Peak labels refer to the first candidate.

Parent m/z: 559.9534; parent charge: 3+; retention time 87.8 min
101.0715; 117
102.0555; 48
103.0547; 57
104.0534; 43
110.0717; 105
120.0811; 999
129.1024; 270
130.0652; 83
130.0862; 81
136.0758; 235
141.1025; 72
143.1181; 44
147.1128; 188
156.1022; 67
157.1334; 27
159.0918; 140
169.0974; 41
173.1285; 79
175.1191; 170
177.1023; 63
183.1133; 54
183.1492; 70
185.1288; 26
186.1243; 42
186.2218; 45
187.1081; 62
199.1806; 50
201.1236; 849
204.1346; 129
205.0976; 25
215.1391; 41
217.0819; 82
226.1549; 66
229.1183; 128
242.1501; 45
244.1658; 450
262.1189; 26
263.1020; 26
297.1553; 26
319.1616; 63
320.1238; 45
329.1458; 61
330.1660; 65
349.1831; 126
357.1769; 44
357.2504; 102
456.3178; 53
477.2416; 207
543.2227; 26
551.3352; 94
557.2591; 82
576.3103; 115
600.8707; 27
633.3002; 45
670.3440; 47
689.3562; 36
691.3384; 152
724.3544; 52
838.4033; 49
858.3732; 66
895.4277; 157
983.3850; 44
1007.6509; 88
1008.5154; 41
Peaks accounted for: y1+ 175.1191 | y3+ 349.1831 | y4+ 477.2416 | y5+ 576.3103 | y6+ 691.3384 | y7+ 838.4033 | y8+ 895.4277 | y9+ 1008.5154 | b2+ 229.1183 | b3+ 357.1769 | b5+ 557.2591 | b6+ 670.3440 | a2+ 201.1236 | int. AL-CO 157.1334 | int. GF-CO 177.1023 | int. AL 185.1288 | int. GF 205.0976 | int. LQ 242.1501 | int. FD 263.1020 | int. GFD 320.1238 | int. QEA 329.1458 | imm(Q) 101.0715 | imm(E) 102.0555 | imm(F) 120.0811
Best hit: DLQEALLGFDVQSSR (99%)
Modifications: none
Elemental formula: C72H116N20O26
Monoisotopic mass: 1676.8370 Da
Precursor error: +0.8 ppm
Intensity explained: 52%
Protein match: ALS2 C-terminal-like protein (ALS2CL, Q60I27)
Observed mass: 1676.838 Da

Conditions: The biological source of the sample is Homo sapiens. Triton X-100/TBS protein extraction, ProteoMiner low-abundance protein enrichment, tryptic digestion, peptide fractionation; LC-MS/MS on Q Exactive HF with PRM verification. The sample: material: kidney tissue; method: LC-MS/MS, Q Exactive HF. Digestion enzyme: trypsin. Frag. method: HCD.